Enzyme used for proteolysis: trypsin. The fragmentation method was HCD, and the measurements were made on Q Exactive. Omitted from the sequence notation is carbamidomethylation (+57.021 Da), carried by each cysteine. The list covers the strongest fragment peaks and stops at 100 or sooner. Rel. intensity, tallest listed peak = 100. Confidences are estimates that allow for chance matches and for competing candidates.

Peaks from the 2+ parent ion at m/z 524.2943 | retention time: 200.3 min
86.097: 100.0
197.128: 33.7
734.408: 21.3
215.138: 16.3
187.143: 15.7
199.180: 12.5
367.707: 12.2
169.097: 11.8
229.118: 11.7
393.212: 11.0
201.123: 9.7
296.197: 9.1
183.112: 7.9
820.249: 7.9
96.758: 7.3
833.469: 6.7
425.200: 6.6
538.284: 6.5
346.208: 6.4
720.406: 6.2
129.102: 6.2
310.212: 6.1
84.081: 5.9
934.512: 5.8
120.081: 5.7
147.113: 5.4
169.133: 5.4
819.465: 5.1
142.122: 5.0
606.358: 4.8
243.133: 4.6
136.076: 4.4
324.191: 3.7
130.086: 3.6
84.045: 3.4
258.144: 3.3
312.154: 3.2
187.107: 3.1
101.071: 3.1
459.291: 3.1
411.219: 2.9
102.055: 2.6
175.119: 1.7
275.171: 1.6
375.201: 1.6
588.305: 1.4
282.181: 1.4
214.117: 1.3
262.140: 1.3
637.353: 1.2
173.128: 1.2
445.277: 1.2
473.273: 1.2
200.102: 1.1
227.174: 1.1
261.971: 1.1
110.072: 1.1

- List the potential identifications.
  1. LDVNFLAQK, probability 0.99

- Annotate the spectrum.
  86.097 [imm(L/I)] | 229.118 [b2] | 201.123 [a2] | 425.200 [b4-NH3] | 346.208 [y3] | 720.406 [y6] | 129.102 [y1-H2O] | 84.081 [imm(K-NH3)] | 934.512 [y8] | 120.081 [imm(F)] | 147.113 [y1] | 819.465 [y7] | 606.358 [y5] | 130.086 [y1-NH3] | 84.045 [imm(Q-NH3)] | 258.144 [y2-NH3] | 101.071 [imm(Q)] | 459.291 [y4] | 275.171 [y2] | 375.201 [int NFL] | 214.117 [int VN] | 200.102 [int AQ]